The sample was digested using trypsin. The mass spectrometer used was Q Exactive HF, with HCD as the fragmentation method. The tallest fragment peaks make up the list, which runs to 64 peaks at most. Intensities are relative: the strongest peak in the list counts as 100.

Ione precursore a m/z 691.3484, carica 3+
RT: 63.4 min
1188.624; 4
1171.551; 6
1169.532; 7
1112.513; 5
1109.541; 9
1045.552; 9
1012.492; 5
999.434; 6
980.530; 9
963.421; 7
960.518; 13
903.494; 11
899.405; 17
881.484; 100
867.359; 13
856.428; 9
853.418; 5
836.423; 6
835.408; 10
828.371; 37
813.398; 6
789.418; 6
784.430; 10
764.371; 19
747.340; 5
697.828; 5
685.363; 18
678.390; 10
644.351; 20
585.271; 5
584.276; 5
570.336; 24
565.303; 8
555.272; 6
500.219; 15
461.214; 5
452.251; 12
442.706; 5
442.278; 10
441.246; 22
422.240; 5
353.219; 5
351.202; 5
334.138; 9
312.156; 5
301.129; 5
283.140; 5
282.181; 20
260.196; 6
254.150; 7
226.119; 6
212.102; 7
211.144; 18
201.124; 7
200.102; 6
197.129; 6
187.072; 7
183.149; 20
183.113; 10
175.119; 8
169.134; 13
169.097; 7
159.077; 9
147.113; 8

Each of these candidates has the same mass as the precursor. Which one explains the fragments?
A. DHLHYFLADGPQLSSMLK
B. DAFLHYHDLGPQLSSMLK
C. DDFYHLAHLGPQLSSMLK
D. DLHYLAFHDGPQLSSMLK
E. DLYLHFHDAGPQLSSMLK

DAFLHYHDLGPQLSSMLK (B). b and y ion matches: 11 for A, 20 for B, 13 for C, 11 for D and 11 for E.

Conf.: 99%
Fragment ions:
147.113: y1
260.196: y2
565.303: y5
678.390: y6
903.494: y8
452.251: y8(2+)
960.518: y9
1188.624: y11
813.398: y14(2+)
187.072: b2
334.138: b3
584.276: b5
747.340: b6
442.706: b7(2+)
999.434: b8
500.219: b8(2+)
1112.513: b9
1169.532: b10
585.271: b10(2+)
697.828: b12(2+)
789.418: y7-NH3
159.077: a2
283.140: GPQ internal
Likely interfering peptide: AQNFYAGDIIVPVDQPGIR [z=3] - y1 175.119, b2 200.102, y4 442.278, b4 461.214, y5 570.336, y6 685.363, y7 784.430, b8 867.359, y8 881.484